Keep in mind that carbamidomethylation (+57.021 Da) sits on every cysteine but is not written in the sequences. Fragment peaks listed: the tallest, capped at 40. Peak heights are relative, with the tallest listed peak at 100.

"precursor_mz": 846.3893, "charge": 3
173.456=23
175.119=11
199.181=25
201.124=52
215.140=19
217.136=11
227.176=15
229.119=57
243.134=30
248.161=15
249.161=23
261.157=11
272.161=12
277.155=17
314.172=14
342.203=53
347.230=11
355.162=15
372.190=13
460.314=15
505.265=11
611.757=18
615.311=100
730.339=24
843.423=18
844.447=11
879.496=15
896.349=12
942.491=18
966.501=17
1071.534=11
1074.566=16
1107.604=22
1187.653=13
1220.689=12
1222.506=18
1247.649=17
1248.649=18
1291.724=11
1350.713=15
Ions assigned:
261.16,y2+ +NK
615.31,y5+ +PEQ
730.34,y6+ +D
843.42,y7+ +L
942.49,y8+ +V
1071.53,y9+ +E
896.35,b8+
1222.51,b12+
611.76,b12++
372.19,y3-NH3+
342.20,int(LEV)
355.16,int(PEQ)
Proposed sequence: MSN[Deamidated]DFKGDPASAMLEVLDPEQNK (0.80)

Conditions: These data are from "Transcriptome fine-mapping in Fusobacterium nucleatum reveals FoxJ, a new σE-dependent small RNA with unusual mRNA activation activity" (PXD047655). The analysed material came from Fusobacterium nucleatum subsp. nucleatum ATCC 23726. Sample conditions: strain: ATCC 23726; material: cells; genome: NZ_CP028109.1. The protease here was trypsin. MS instrument: Orbitrap Fusion | fragmentation: HCD.